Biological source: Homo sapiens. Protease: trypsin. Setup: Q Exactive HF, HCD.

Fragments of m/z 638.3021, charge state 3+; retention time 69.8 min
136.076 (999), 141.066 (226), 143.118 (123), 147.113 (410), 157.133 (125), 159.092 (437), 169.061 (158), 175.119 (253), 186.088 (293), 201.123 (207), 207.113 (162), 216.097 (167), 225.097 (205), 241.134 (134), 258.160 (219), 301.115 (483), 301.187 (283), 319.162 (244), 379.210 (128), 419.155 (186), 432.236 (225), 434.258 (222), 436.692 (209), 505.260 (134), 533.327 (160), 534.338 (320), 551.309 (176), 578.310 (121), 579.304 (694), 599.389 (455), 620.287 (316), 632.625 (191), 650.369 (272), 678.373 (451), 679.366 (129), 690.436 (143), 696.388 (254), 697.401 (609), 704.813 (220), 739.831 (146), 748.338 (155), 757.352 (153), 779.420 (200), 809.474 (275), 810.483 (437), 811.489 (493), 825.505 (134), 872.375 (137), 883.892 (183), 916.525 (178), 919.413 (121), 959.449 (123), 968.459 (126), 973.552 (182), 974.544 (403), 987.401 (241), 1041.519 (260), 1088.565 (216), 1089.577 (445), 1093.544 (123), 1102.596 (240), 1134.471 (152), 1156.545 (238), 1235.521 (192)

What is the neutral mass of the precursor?
Taking the proton mass 1.00728 off the m/z and then multiplying by 3 gives 1911.884 Da.

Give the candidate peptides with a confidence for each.
RGFAFVTFDDHDSVD(+57.02)K
Est. probability: 90%
Next best: -

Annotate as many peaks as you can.
y1 (147.11), y2 (319.16), b4 (432.24), y7++ (436.69), y4 (505.26), a5 (551.31), b5 (579.30), y5 (620.29), p-NH3+++ (632.63), b6 (678.37), b12++ (704.81), b13++ (748.34), y6 (757.35), b7 (779.42), y7 (872.38), b15++ (883.89), y8 (987.40), b9 (1041.52), y9 (1134.47), b10 (1156.55), y10 (1235.52)